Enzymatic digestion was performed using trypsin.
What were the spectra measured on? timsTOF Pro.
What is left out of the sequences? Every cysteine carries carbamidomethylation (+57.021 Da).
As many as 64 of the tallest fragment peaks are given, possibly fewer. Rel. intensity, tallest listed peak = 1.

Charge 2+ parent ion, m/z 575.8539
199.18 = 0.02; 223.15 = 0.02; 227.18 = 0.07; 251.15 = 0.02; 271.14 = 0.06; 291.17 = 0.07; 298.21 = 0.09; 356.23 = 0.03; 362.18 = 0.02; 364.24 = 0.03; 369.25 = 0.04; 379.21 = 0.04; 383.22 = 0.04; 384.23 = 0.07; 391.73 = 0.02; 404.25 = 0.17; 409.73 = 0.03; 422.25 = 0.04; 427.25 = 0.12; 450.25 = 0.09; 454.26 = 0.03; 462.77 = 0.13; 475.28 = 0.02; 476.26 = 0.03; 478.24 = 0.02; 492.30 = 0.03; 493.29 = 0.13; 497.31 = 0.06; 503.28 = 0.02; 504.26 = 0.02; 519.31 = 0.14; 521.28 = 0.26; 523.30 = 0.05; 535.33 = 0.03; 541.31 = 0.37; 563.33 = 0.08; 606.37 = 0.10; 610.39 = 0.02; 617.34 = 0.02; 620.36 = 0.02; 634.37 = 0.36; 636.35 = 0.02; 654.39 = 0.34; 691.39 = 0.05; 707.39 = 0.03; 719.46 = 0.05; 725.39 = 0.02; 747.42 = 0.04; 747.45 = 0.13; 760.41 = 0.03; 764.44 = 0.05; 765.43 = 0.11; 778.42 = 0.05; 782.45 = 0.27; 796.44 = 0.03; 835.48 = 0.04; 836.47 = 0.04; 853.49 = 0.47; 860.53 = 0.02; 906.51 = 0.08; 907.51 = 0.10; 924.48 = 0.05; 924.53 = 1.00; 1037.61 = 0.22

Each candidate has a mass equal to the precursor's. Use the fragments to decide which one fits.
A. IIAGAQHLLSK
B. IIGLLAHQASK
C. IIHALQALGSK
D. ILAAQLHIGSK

The answer is D, ILAAQLHIGSK. Ion matches (b and y): 9 for A, 5 for B, 10 for C and 19 for D.

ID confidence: 0.99
Ion assignments:
924.53  y9
853.49  y8
541.31  y5
654.39  y6
782.45  y7
1037.61  y10
404.25  y4
519.31  y10^2
747.45  b7
462.77  y9^2
427.25  y8^2
765.43  y7-NH3
450.25  internal AQLH
298.21  b3
906.51  y9-H2O
227.18  b2
384.23  internal LAAQ
291.17  y3
271.14  internal AAQ
497.31  b5
764.44  y7-H2O
719.46  a7
523.30  y5-H2O
383.22  y7-NH3^2
369.25  b4
835.48  y8-H2O
379.21  internal QLH
836.47  y8-NH3
492.30  internal QLHI
364.24  internal LHI
454.26  y9-NH3^2
251.15  internal LH
610.39  b6
223.15  internal LH-CO
199.18  a2
860.53  b8
391.73  y7^2